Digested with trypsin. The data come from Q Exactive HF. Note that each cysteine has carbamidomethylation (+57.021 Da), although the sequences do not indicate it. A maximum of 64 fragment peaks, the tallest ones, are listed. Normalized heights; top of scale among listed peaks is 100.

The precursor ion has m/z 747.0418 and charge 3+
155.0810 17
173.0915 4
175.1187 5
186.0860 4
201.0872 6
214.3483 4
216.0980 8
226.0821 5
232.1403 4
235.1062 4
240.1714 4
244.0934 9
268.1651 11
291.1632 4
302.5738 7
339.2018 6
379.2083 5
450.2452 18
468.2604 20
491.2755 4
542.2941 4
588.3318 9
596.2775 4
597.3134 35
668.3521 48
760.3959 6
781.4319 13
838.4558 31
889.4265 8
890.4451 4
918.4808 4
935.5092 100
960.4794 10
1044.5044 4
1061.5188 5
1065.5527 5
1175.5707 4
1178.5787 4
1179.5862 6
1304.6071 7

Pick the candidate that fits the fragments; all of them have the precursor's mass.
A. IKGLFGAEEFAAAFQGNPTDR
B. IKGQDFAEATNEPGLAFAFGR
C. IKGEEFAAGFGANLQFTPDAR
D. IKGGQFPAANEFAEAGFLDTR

Candidate B.

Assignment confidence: 99%
Peak identities:
155.0810 → int. PG
173.0915 → int. AT
175.1187 → y1
186.0860 → int. GQ
201.0872 → int. AE
216.0980 → int. TN
232.1403 → y2
244.0934 → int. QD
268.1651 → int. PGL
339.2018 → int. PGLA
379.2083 → y3
450.2452 → y4
468.2604 → y9++
542.2941 → b5
597.3134 → y5
668.3521 → y6
760.3959 → b7
781.4319 → y7
838.4558 → y8
889.4265 → b8
918.4808 → y9-NH3
935.5092 → y9
960.4794 → b9
1044.5044 → b10-NH3
1061.5188 → b10
1175.5707 → b11
1178.5787 → y11
1304.6071 → b12